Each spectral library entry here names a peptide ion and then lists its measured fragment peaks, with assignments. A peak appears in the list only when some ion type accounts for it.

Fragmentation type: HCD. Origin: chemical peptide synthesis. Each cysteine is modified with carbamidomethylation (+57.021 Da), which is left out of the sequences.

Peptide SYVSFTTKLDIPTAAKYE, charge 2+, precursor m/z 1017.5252
251.102;100.0 = b2,
779.393;71.7 = y7,
223.108;65.3 = a2,
439.218;62.0 = y3,
469.277;47.8 = int. PTAAK,
1142.573;46.5 = b10,
1255.655;46.2 = b11,
341.182;41.0 = int. PTAA,
200.139;35.7 = int. AK,
892.477;31.9 = y8,
419.192;31.0 = b4-H2O,
350.171;30.7 = b3,
311.124;24.7 = y2,
510.255;23.6 = y4,
270.145;19.8 = int. PTA,
437.203;16.3 = b4,
252.135;16.2 = int. PTA-H2O,
1027.546;15.9 = b9,
944.003;15.6 = b17 2+,
136.076;15.0 = imm(Y),
632.342;14.7 = int. PTAAKY,
1009.532;14.7 = b9-H2O,
1120.592;12.7 = y10,
1450.780;12.7 = y13,
1349.730;12.0 = y12,
181.097;11.6 = int. PT-H2O,
1248.682;11.5 = y11,
566.258;11.3 = b5-H2O,
768.354;11.2 = b7-H2O,
1596.832;11.0 = b15 isotope,
581.292;10.9 = y5,
1595.836;10.1 = b15,
1008.516;8.8 = parent-H2O 2+,
1007.501;8.7 = y9,
842.942;8.6 = y15 2+,
667.303;8.5 = b6-H2O,
271.177;8.2 = int. AAK,
187.108;7.8 = int. VS,
1684.869;7.5 = y15,
199.107;7.2 = int. PT,
1227.660;6.7 = a11,
292.165;6.6 = int. KY,
230.150;6.5 = int. TK,
685.321;6.5 = b6,
761.385;6.4 = y7-H2O,
332.161;6.3 = b3-H2O
Conf.: confident

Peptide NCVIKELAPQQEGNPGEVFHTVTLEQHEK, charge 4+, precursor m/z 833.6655
875.941;100.0 = y15 2+,
374.149;87.4 = b3,
928.492;76.2 = b8,
275.081;73.8 = b2,
226.119;62.1 = int. PQ,
1081.518;45.3 = y19-NH3 2+,
961.474;44.8 = y17 2+,
802.391;43.7 = y21 3+ isotope,
1084.564;36.4 = y9,
884.446;34.2 = y7,
487.235;31.1 = b4,
354.177;30.7 = int. PQQ,
1026.001;30.4 = y18 2+,
110.071;29.3 = imm(H),
442.266;28.6 = int. KELA,
1221.626;28.3 = y10,
857.448;27.1 = b7,
802.055;26.5 = y21 3+,
413.215;24.9 = y3,
867.436;24.7 = y15-H2O 2+ isotope,
983.520;23.0 = y8,
129.102;22.2 = y1-H2O,
744.372;22.0 = b6,
1368.679;21.9 = y11,
1202.569;18.4 = y21 2+,
541.272;18.4 = y4,
611.318;16.8 = y10 2+,
483.218;16.6 = int. PQQE,
783.401;16.0 = y6,
120.081;15.9 = imm(F),
284.122;15.3 = int. PGE,
383.194;15.1 = y6-H2O 2+,
198.123;14.5 = int. PQ-CO,
726.351;14.3 = b6-H2O,
670.313;14.2 = y5,
276.154;12.9 = y2,
1016.987;12.9 = y18-H2O 2+,
866.934;12.8 = y15-H2O 2+,
952.960;12.4 = y17-NH3 2+,
654.287;11.5 = int. PQQEGN,
1145.543;11.5 = y20-NH3 2+,
911.466;11.4 = b8-NH3,
1090.032;10.9 = y19 2+,
910.478;10.2 = b8-H2O,
602.309;10.2 = y10-H2O 2+,
258.144;9.8 = y2-H2O,
267.108;9.8 = int. HE
Conf.: confident

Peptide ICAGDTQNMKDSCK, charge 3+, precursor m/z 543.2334
677.789;100.0 = y12 2+,
757.804;49.5 = y13 2+,
642.270;24.3 = y11 2+,
274.122;17.7 = b2,
505.539;15.5 = y13 3+,
556.246;8.0 = y9 2+,
246.127;5.7 = a2,
749.292;4.4 = y13-NH3 2+,
394.175;4.2 = y3,
669.278;3.5 = y12-NH3 2+,
613.759;3.3 = y10 2+,
668.782;3.0 = y12-H2O 2+,
345.158;2.4 = b3,
882.377;2.2 = y7,
748.798;2.2 = y13-H2O 2+,
637.296;2.1 = y5,
129.102;2.0 = y1-H2O,
509.202;2.0 = y4,
147.113;1.4 = y1,
232.075;1.3 = int. CA,
768.335;1.2 = y6,
404.122;1.2 = int. CAGD,
204.080;1.1 = int. CA-CO,
537.559;1.1 = parent-NH3 3+
Conf.: confident